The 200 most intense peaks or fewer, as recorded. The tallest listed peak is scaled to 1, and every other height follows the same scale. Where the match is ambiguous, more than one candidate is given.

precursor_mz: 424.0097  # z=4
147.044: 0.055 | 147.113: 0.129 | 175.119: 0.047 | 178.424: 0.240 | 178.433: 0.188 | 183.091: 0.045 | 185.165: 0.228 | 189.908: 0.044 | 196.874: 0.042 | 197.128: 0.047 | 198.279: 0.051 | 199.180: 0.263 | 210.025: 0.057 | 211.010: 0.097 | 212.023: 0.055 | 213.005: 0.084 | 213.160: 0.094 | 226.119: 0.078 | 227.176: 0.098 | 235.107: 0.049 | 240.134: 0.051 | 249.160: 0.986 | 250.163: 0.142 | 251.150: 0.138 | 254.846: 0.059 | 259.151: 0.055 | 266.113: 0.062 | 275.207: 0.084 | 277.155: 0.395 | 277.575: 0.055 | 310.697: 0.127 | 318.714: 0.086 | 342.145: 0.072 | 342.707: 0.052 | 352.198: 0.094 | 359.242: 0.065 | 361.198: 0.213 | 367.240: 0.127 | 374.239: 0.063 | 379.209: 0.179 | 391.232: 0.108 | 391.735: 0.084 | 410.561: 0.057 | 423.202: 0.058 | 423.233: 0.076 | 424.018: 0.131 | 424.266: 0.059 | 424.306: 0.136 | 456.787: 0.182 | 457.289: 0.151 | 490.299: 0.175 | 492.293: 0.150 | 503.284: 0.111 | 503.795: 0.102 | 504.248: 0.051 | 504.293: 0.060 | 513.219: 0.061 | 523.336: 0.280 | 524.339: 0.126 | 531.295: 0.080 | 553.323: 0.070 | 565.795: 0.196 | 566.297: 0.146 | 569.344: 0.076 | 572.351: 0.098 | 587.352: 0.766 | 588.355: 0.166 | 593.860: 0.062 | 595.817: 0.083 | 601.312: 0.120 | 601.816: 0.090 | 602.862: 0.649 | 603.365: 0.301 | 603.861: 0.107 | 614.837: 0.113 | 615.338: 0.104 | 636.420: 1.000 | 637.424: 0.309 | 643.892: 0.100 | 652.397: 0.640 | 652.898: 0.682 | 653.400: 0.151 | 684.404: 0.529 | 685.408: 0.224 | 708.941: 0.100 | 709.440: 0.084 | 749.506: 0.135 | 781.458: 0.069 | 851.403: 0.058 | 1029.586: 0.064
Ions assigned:
147.113 y1
185.165 internal IV-CO
199.180 internal LI-CO
213.160 internal IV
227.176 internal LI
249.160 a2
250.163 a2 13C
275.207 y2
277.155 b2
342.707 y6++
391.232 y7++
391.735 y7++ 13C
424.266 internal VRPA
456.787 b8++
457.289 b8++ 13C
490.299 y4
553.323 y10++
569.344 y5-H2O
587.352 y5
588.355 y5 13C
602.862 y11++
603.365 y11++ 13C
603.861 y11++ 13C2
652.397 y12++
652.898 y12++ 13C
653.400 y12++ 13C2
684.404 y6
685.408 y6 13C
708.941 y13++
709.440 y13++ 13C
781.458 y7
Call: YLIVVRPAPPPSQKK
Assignment confidence: very high, 99%
Modified residues: none; Chemical formula: C80H133N21O19; Calculated mass: 1692.0087 Da; Mass error: +0.6 ppm; Matched intensity: 54%; Backbone bonds with an ion: 10 of 14; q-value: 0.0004; Measured neutral mass: 1692.010 Da; Residues whose order the peaks leave open: Y1-L2, R6-A8, S12-Q13

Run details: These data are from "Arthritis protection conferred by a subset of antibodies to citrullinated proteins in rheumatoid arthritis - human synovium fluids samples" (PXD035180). The biological source of the sample is Homo sapiens. Immunoprecipitated proteins in 2 M urea, reduced with DTT, alkylated with iodoacetamide, digested with LysC then trypsin, C18 desalted. Label-free nanoLC 80 min gradient on Orbitrap Fusion Lumos. Sample details: material: synovial fluid, immunoprecipitated; clinical group: rheumatoid arthritis. Enzymatic digestion was performed using trypsin. For these measurements the instrument was Orbitrap Fusion Lumos and fragmentation was done by HCD.